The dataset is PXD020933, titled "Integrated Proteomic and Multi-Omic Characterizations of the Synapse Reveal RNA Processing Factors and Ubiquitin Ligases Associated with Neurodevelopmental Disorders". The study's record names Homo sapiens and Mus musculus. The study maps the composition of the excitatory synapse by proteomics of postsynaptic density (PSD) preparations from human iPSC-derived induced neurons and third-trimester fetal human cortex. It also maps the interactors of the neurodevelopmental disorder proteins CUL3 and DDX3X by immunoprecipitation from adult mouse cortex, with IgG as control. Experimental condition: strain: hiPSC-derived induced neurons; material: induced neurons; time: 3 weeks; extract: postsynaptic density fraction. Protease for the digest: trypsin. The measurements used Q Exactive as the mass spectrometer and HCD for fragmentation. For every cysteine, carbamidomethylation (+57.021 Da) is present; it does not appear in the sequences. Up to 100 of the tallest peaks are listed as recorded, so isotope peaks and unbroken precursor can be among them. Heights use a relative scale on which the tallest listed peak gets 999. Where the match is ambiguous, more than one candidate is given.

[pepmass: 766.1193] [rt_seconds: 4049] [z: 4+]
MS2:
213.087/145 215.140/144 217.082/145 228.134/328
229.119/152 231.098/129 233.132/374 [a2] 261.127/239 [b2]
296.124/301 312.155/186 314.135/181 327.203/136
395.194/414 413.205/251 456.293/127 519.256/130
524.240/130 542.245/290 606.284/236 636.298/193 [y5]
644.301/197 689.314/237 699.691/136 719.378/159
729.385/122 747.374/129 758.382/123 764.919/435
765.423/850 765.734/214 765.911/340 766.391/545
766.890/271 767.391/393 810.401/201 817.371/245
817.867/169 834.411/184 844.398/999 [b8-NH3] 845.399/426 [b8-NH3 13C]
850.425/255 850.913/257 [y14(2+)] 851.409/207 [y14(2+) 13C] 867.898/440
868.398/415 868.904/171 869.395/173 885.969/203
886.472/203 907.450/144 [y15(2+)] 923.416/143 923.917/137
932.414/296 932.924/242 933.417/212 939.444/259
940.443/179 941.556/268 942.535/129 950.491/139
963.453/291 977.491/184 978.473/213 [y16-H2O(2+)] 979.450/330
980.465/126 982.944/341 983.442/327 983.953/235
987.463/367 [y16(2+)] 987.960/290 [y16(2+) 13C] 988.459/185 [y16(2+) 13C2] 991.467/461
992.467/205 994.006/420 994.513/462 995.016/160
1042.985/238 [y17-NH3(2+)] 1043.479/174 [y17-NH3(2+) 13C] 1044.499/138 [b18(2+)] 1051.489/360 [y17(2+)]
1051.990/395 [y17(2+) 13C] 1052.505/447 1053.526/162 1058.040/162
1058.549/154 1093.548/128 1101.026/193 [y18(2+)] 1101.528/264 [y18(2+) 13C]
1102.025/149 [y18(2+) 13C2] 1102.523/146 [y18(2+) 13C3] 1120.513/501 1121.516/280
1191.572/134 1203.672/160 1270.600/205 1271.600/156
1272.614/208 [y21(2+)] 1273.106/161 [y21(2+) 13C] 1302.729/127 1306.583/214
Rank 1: M(+15.99)LSAVSQQVQCIQEALREHSNPNYDK
Est. probability: 90%
Other contenders: -
PTMs: oxidation on M1
Formula: C127H205N39O45S2
Monoisotopic mass: 3060.4393 Da
Intensity explained: 25%
Bond coverage: 9 of 25
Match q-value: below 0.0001
Precursor neutral mass: 3060.448 Da
Order taken from the database: M1-L2, S3-V5, S6-Q8, Q13-E18, H19-N21, P22-K26